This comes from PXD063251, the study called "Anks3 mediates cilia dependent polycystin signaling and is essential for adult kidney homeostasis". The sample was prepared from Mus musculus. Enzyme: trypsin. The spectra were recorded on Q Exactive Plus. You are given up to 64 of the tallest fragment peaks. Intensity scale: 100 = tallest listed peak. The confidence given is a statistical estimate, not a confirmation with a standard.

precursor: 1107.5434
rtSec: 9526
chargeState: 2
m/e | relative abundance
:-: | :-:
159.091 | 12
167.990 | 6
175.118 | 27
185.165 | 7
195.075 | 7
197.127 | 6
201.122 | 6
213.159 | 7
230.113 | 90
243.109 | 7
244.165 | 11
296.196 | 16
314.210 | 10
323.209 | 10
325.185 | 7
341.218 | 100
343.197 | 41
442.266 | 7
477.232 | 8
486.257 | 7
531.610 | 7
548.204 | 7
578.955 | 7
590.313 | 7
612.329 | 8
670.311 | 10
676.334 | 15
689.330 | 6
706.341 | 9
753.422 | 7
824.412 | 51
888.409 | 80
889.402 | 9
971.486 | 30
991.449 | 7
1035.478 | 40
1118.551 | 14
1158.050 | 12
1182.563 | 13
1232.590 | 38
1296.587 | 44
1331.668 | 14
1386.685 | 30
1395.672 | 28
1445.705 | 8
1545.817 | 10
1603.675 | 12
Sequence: TQLFDTLVNFFPDSM[+15.9949]TPPK
Certainty: 99%
Mods: oxidation on M15; Monoisotopic mass: 2213.0715 Da; Precursor mass error: +0.4 ppm; Intensity explained: 77%; Backbone bonds with an ion: 12 of 18; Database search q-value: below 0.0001; Taxon: Mus musculus; Measured neutral mass: 2213.072 Da; Order not shown by the fragments: T1-Q2, F4-T6, P12-D13, S14-M15, P18-K19
Marked peaks:
185.165  int(LV-CO)
213.159  int(LV)
230.113  b2
244.165  y2
296.196  int(TLV-H2O)
314.210  int(TLV)
323.209  y3-H2O
325.185  b3-H2O
341.218  y3
343.197  b3
442.266  y4
477.232  int(LFDT)
548.204  int(PDSM[+15.9949]T)
676.334  y6
689.330  y12-H2O(2+)
706.341  b6
824.412  y8-CH4SO
888.409  y8
971.486  y9-CH4SO
1035.478  y9
1118.551  y10-CH4SO
1182.563  y10
1232.590  y11-CH4SO
1296.587  y11
1331.668  y12-CH4SO
1395.672  y12